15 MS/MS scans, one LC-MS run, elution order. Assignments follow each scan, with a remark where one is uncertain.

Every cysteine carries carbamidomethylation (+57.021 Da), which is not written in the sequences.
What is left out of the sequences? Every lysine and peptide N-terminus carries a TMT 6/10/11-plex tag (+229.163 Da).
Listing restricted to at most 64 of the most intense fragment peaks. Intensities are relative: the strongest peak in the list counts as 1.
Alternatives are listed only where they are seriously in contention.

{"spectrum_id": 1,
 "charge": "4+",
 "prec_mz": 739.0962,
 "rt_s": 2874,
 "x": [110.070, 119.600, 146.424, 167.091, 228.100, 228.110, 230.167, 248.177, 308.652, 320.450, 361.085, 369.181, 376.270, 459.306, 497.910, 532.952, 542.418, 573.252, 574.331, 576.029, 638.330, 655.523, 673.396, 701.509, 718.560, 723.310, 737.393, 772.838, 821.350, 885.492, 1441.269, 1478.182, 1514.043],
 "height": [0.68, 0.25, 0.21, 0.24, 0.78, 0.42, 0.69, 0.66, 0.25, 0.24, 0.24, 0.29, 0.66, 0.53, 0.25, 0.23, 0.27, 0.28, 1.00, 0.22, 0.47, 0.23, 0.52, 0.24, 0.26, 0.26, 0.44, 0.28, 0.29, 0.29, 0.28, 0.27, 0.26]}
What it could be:
1. HTQESCETWGVNGETGTLVDM(+15.99)K, 0.60
2. something unlisted, 0.40
Annotated peaks:
110.07 → immonium H
376.27 → y1
638.33 → y3
723.31 → b10^2
737.39 → y4
821.35 → b12-17^2

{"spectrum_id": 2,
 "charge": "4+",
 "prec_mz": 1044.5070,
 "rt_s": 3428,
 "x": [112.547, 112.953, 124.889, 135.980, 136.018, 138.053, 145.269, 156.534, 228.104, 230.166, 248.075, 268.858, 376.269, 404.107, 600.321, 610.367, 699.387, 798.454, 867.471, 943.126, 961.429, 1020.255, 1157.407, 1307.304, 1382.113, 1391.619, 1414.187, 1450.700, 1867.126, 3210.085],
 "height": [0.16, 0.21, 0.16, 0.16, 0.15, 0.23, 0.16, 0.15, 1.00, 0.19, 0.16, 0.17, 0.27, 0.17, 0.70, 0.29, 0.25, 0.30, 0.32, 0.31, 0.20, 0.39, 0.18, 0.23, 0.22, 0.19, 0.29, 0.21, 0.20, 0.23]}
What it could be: no confident match

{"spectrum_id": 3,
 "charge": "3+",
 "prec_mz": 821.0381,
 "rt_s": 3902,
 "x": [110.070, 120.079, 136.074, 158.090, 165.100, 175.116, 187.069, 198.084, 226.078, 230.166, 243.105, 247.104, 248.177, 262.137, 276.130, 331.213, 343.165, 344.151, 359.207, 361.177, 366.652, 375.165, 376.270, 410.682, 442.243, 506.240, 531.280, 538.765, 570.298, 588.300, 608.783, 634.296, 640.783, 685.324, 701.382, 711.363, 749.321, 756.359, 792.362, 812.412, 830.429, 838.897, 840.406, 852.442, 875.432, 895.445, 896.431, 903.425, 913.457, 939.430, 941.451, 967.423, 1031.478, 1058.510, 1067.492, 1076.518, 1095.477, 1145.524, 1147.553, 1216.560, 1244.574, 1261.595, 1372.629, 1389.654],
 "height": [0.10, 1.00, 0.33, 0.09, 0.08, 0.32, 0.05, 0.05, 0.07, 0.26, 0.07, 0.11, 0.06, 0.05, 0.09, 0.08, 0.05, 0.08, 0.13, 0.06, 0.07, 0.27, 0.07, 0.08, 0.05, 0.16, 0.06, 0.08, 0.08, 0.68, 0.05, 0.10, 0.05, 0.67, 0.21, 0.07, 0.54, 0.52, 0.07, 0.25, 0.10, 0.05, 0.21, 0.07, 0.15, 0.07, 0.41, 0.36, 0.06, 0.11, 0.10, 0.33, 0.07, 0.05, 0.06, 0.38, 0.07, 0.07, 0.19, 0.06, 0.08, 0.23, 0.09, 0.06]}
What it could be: no reliable match

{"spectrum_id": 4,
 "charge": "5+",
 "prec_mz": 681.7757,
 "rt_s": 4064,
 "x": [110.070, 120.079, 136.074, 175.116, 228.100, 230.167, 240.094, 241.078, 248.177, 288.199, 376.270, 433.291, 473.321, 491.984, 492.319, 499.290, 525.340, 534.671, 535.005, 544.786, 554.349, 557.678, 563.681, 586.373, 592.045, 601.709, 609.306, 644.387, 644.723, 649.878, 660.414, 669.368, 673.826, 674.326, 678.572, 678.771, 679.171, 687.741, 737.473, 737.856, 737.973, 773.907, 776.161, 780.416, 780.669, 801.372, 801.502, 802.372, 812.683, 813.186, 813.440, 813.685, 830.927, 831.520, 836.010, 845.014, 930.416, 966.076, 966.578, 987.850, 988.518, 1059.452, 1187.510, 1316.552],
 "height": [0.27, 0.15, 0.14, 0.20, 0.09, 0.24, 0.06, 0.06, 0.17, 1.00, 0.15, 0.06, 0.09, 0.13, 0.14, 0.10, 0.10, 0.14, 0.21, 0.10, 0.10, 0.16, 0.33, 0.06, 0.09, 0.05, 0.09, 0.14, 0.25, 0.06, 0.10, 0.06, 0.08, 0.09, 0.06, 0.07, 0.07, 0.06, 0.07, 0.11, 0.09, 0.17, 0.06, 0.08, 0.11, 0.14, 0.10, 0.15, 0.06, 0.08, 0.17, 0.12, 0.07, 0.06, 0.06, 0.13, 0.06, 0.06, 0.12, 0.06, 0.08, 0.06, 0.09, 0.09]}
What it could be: not identified

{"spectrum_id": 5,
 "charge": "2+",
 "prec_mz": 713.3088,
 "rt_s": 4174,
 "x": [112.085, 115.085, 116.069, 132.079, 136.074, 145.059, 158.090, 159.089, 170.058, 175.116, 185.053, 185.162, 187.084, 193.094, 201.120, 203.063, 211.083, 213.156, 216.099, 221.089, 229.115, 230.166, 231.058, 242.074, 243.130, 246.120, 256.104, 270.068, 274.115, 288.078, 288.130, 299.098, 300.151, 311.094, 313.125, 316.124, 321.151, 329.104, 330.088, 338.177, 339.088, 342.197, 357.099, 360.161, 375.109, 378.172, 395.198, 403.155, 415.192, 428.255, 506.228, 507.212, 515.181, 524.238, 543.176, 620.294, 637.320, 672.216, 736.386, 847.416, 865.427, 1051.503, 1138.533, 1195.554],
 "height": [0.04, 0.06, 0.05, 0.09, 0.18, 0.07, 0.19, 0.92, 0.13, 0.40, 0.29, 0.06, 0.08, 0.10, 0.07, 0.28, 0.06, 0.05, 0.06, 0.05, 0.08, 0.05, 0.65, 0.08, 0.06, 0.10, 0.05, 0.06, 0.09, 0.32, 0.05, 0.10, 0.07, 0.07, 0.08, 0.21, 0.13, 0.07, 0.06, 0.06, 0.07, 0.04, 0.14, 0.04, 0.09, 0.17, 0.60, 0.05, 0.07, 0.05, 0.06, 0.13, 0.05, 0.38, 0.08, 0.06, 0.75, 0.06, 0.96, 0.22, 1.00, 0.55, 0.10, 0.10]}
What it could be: not identified

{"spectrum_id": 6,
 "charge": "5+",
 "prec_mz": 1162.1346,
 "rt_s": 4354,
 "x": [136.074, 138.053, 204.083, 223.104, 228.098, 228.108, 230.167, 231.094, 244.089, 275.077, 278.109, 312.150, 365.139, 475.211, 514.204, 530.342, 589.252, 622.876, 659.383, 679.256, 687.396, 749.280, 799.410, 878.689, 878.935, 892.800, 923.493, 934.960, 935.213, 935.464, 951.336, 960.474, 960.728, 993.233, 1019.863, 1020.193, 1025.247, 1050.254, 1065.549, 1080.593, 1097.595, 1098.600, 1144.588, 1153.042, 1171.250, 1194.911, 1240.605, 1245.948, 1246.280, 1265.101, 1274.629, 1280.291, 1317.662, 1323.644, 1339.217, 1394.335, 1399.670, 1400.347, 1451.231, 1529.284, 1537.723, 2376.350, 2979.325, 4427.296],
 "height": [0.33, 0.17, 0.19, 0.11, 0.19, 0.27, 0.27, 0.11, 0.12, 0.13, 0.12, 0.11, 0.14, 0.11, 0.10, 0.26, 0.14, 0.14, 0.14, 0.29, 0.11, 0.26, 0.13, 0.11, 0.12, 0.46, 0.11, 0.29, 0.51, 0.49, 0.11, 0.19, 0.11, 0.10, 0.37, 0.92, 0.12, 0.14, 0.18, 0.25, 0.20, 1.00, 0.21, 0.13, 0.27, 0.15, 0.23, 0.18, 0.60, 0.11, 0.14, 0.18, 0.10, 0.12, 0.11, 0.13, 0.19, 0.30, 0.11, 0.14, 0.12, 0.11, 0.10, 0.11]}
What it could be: unidentified

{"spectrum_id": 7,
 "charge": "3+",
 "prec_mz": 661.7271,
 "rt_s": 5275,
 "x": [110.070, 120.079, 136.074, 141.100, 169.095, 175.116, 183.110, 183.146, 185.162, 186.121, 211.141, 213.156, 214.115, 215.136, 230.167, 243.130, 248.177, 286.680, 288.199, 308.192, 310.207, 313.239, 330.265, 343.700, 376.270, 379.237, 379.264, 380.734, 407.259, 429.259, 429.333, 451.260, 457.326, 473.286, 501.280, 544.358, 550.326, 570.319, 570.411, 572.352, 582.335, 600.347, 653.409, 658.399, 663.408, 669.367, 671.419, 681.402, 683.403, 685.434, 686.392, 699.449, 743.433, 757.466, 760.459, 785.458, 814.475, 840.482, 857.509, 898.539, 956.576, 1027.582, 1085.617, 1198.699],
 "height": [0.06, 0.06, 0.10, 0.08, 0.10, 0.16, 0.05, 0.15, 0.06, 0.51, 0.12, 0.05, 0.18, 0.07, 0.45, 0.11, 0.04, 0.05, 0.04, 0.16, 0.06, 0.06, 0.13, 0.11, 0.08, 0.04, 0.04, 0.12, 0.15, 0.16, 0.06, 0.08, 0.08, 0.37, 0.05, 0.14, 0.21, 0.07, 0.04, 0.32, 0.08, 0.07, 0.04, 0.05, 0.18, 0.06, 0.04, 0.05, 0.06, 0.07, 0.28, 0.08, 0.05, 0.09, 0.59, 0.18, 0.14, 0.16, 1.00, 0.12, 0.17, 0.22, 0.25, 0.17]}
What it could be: no peptide assigned

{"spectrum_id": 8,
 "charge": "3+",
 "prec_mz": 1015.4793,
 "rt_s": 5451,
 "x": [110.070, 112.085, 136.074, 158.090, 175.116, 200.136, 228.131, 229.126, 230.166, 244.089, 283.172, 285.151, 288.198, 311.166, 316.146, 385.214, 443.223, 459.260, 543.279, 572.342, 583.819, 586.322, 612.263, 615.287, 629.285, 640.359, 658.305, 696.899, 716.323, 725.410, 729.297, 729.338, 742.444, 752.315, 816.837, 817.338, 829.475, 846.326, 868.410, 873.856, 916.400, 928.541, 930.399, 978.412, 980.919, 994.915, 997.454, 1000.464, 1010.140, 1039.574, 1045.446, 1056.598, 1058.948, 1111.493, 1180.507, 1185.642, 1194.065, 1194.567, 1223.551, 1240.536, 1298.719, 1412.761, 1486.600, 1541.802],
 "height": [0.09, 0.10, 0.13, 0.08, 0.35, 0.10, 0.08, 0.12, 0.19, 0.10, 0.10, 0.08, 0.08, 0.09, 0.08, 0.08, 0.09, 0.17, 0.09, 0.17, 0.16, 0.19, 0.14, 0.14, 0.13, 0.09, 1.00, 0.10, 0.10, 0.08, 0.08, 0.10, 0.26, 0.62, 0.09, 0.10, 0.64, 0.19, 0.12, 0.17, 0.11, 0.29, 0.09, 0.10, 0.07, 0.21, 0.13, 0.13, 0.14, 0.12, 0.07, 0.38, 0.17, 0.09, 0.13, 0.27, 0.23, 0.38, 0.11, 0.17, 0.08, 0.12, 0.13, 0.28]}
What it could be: not identified

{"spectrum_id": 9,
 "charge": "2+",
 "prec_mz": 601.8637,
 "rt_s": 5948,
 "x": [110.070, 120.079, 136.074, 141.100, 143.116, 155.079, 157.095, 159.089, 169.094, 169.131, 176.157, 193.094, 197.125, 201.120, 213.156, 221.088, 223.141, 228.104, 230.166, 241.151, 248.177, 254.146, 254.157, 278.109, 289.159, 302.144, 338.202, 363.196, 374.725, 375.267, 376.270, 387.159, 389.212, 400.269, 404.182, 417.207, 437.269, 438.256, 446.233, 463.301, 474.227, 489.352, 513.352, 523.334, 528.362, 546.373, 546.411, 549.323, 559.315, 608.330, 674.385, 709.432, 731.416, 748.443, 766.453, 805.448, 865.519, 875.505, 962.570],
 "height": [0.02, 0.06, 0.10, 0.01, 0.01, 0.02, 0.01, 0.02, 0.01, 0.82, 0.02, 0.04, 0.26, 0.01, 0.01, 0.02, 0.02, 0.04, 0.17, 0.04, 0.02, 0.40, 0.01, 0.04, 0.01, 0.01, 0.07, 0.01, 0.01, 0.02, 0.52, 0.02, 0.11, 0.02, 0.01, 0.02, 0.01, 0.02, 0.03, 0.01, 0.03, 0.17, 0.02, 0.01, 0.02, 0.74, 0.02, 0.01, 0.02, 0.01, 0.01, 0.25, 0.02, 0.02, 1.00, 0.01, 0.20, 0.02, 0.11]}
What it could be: unknown

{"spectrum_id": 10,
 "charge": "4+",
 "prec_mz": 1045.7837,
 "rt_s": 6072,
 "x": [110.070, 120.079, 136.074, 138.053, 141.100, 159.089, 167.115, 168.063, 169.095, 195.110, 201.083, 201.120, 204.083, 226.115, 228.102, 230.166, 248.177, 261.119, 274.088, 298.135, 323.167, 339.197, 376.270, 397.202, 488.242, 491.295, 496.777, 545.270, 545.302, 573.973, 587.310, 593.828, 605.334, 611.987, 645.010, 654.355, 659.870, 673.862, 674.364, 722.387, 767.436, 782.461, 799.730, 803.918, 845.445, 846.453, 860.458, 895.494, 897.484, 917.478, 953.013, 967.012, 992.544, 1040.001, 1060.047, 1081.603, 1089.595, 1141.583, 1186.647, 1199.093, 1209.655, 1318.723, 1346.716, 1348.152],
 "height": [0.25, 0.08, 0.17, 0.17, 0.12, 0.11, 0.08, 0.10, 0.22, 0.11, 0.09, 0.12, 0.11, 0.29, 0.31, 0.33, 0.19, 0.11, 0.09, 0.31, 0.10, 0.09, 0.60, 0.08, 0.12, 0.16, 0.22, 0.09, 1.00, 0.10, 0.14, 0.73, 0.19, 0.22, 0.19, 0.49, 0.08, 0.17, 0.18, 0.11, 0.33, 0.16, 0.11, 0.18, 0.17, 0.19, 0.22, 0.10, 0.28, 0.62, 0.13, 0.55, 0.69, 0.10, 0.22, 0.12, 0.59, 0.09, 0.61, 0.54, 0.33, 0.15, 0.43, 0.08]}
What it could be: not identified

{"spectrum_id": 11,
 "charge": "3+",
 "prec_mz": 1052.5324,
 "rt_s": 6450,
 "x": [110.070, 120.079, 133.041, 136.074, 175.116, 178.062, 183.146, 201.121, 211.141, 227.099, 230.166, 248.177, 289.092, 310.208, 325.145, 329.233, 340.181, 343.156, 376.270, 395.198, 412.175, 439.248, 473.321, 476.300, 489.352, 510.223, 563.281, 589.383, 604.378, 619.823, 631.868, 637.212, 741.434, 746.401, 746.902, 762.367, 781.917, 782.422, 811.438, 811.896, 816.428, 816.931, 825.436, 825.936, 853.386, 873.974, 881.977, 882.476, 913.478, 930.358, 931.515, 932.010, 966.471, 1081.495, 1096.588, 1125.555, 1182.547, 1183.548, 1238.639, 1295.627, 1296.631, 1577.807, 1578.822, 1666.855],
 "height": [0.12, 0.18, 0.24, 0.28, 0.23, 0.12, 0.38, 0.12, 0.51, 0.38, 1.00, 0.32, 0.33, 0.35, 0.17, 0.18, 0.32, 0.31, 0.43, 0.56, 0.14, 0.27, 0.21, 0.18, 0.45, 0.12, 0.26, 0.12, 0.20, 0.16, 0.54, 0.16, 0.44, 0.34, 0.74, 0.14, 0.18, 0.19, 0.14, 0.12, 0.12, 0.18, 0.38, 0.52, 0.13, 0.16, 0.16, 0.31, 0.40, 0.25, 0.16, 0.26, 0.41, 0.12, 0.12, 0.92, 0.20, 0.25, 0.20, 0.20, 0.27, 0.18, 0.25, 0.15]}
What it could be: no confident match

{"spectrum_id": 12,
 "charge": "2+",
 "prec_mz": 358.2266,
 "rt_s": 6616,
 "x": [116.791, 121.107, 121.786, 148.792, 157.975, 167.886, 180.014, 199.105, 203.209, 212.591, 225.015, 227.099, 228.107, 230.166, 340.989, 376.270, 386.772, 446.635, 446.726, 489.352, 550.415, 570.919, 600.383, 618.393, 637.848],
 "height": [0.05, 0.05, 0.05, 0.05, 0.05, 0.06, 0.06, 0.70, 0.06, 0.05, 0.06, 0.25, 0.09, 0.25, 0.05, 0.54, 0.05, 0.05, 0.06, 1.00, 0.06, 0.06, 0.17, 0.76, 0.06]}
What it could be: none found

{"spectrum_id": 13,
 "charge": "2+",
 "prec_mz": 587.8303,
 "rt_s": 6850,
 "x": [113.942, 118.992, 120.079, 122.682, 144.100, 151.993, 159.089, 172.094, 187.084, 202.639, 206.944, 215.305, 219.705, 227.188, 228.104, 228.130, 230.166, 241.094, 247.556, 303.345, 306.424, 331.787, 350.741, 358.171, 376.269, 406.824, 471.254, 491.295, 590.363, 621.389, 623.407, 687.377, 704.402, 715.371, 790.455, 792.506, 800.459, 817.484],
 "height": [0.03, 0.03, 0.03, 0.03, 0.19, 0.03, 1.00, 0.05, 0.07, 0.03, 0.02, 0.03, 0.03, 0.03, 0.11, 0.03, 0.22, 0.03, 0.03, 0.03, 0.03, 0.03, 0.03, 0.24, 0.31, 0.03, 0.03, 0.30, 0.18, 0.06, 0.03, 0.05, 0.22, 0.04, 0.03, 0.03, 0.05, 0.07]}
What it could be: unknown

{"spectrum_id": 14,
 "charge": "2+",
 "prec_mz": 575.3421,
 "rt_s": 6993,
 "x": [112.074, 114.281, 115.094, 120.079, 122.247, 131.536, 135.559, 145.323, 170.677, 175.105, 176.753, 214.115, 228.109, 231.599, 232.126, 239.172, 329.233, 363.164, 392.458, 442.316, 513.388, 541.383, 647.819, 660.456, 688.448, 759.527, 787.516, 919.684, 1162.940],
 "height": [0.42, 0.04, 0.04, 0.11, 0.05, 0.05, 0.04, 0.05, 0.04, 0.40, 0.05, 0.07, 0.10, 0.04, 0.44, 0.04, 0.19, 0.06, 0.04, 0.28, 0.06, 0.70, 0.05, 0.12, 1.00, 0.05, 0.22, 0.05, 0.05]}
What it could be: unknown

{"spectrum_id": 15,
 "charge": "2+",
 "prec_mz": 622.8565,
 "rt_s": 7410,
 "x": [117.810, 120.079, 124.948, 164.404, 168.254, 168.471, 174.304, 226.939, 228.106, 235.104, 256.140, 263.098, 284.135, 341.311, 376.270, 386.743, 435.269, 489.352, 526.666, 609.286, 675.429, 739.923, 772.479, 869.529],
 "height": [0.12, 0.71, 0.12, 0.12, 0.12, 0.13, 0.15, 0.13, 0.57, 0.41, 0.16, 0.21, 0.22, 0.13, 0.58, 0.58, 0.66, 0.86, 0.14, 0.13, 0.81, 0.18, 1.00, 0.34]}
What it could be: none found

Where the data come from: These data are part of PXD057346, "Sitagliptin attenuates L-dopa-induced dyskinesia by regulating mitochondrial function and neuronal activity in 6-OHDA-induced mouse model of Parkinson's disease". Sample from Mus musculus. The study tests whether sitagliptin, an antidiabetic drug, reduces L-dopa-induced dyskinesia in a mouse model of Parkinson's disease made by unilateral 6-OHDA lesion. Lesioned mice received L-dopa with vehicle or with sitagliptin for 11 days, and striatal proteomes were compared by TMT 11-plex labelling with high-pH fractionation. Sample conditions: run type: fraction series; material: striatum; mixed conditions: vehicle + L-dopa and sitagliptin + L-dopa; fraction: fraction 09. The sample was digested using trypsin. Precursors were fragmented using HCD; instrument: Orbitrap Exploris 240.